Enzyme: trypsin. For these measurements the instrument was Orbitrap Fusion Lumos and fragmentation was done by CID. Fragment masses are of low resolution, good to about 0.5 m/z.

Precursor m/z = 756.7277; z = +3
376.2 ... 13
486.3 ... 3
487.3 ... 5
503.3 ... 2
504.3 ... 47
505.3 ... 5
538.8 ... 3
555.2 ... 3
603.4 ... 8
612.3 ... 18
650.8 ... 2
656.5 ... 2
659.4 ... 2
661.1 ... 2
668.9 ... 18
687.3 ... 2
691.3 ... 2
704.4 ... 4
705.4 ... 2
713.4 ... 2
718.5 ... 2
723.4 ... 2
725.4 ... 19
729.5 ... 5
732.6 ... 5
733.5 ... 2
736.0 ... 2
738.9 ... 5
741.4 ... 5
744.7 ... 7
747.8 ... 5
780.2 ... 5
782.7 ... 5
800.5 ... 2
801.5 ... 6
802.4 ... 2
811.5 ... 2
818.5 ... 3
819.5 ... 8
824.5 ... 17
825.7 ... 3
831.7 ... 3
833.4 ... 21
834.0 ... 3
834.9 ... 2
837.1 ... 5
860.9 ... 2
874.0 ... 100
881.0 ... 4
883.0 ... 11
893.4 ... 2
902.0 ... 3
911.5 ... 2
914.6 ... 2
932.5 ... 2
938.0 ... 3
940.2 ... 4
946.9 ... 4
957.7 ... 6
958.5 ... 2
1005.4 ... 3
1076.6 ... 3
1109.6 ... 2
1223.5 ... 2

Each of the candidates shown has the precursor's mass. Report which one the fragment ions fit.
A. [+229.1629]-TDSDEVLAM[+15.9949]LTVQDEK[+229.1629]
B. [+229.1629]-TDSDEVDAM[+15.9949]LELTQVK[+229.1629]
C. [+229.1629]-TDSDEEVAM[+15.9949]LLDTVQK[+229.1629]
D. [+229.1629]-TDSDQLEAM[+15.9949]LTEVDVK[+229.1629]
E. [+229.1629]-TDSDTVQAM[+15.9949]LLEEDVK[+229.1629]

C - [+229.1629]-TDSDEEVAM[+15.9949]LLDTVQK[+229.1629]. b and y ions matched in the spectrum: 2 for A, 4 for B, 9 for C, 2 for D and 1 for E.

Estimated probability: 0.99
Interpreted peaks:
mz,ion
874.0,b14-H2O²⁺
504.3,y2
833.4,b13²⁺
725.4,b11²⁺
668.9,b10²⁺
612.3,b9²⁺
824.5,b13-H2O²⁺
376.2,y1
883.0,b14²⁺
603.4,y3
819.5,y5
801.5,y5-H2O
487.3,y2-NH3
704.4,y4
538.8,b8²⁺
1076.6,b8
1005.4,b7
486.3,y2-H2O
932.5,y6
914.6,y6-H2O
1223.5,b9
802.4,y5-H2O isotope
705.4,y4 isotope